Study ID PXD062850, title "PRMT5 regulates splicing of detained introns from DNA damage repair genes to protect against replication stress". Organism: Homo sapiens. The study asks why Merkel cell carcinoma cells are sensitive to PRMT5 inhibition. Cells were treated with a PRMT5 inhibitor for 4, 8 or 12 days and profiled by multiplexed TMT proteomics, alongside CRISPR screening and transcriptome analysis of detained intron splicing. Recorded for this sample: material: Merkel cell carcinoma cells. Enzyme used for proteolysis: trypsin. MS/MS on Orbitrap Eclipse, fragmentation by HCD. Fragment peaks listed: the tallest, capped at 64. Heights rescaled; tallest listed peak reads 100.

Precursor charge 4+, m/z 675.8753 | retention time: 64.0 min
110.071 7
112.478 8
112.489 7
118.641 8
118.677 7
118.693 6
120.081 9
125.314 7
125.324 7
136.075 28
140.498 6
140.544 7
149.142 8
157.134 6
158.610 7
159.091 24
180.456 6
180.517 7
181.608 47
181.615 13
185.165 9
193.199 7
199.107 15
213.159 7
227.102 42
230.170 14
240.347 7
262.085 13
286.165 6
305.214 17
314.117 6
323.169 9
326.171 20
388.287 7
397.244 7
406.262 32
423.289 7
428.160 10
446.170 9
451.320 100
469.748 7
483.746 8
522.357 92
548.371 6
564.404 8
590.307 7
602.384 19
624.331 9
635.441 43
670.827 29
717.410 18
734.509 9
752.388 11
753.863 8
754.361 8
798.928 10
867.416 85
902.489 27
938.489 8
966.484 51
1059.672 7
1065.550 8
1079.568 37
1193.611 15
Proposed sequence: (tmtpro)-TW(diox)GADVINM(ox)TTVPEVVLAK(tmtpro)
Assignment confidence: highly likely, 90%
Competing matches: none in contention
Mods: a TMTpro tag on the N-terminus, dioxidation on W2, oxidation on M9 and a TMTpro tag on K19
Formula: C108[13C]14H200N24[15N]4O37S
Matched intensity: 59%
Backbone bonds with an ion: 12 of 18
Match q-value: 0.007
Precursor neutral mass: 2699.472 Da
Fragment ions: 159.091 Imm-W, 185.165 VI-CO internal, 199.107 PE-CO internal, 213.159 VI internal, 227.102 PE internal, 262.085 NM(ox) internal, 305.214 whole tag, 326.171 VPE internal, 406.262 b1, 451.320 y1, 522.357 y2, 624.331 b2, 635.441 y3, 734.509 y4, 752.388 b4, 867.416 b5, 938.489 a6, 966.484 b6, 1059.672 y7, 1079.568 b7, 1193.611 b8